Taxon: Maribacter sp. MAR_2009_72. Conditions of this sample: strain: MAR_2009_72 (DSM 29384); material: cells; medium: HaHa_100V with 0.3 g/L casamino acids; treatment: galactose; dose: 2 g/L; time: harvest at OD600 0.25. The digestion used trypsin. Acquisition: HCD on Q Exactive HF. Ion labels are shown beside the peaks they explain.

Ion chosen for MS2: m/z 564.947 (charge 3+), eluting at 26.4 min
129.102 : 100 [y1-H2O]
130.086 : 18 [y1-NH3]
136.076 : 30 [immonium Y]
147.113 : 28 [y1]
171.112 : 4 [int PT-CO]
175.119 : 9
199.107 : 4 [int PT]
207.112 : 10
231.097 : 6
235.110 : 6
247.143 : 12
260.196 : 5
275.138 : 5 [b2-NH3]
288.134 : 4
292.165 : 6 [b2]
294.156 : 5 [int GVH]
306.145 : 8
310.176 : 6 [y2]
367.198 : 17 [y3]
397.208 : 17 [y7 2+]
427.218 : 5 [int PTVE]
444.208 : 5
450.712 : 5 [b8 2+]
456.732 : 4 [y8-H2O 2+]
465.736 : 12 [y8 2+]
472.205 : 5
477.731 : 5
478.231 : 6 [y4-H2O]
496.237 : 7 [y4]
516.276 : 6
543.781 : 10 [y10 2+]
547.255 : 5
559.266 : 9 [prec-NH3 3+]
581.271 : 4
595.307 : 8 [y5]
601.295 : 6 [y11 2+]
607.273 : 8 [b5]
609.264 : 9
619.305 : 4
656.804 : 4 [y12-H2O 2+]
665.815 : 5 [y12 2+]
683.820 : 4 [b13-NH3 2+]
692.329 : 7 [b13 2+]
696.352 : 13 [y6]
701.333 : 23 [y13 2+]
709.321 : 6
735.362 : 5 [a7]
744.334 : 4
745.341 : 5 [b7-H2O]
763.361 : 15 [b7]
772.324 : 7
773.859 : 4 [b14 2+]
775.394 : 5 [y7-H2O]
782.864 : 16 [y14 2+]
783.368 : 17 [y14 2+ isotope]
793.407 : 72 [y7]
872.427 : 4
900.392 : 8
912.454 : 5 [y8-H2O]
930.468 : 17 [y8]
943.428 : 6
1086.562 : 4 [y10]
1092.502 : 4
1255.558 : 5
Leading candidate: KYAEDGVHPTVEGYK 0.99
PTMs: none
Formula: C76H113N19O25
Matched intensity: 79%
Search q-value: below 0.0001
Order not fixed by the main ion series: G6-V7